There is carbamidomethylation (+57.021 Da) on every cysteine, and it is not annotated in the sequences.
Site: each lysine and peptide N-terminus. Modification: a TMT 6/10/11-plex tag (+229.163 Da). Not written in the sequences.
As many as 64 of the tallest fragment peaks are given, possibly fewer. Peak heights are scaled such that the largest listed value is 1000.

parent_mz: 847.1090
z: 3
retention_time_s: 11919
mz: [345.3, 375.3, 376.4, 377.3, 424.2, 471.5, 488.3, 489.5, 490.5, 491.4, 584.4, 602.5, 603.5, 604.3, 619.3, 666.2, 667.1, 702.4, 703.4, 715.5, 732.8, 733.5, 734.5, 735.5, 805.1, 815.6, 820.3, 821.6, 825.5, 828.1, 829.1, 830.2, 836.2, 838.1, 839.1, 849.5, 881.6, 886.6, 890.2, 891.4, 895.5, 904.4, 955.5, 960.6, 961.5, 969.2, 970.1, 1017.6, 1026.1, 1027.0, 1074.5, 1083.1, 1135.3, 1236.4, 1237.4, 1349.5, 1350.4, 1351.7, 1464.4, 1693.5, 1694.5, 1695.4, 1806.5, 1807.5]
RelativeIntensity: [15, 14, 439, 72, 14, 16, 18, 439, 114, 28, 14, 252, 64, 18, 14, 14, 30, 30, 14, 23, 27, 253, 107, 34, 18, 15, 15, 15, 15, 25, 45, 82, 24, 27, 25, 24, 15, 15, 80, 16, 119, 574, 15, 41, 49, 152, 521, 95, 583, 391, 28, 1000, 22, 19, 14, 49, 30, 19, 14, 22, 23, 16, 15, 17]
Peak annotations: 376.4 y1 +K; 489.5 y2 +I; 602.5 y3 +L; 733.5 y4 +M; 961.5 y6 +DL; 732.8 b10++; 1693.5 b12 +DD; 904.4 b13++ +L; 969.2 b14++ +M; 1026.1 b15++ +L; 715.5 y4-H2O; 960.6 b14-H2O++; 377.3 y1 iso1; 490.5 y2 iso1; 603.5 y3 iso1; 734.5 y4 iso1; 1694.5 b12 iso1
Assignment: YWNYSHSAPQDDLMLIK
P(correct): 99%
Mods: only the fixed ones | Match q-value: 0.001 | Protein: Probable inactive serine protease 37 (PRSS37, A4D1T9) | Stretches of unproven order: Y1-Q10

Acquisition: Sample from Homo sapiens. The study maps how the plasma membrane proteome of placental cytotrophoblasts changes as they fuse into syncytiotrophoblast. It uses peroxidase-catalyzed proximity biotinylation, streptavidin enrichment and quantitative proteomics across differentiation. This supplemental deposit holds a single run. Proteins were cut into peptides with trypsin. Data were collected with CID fragmentation on Orbitrap Fusion Lumos. Fragment masses are of low resolution, good to about 0.5 m/z.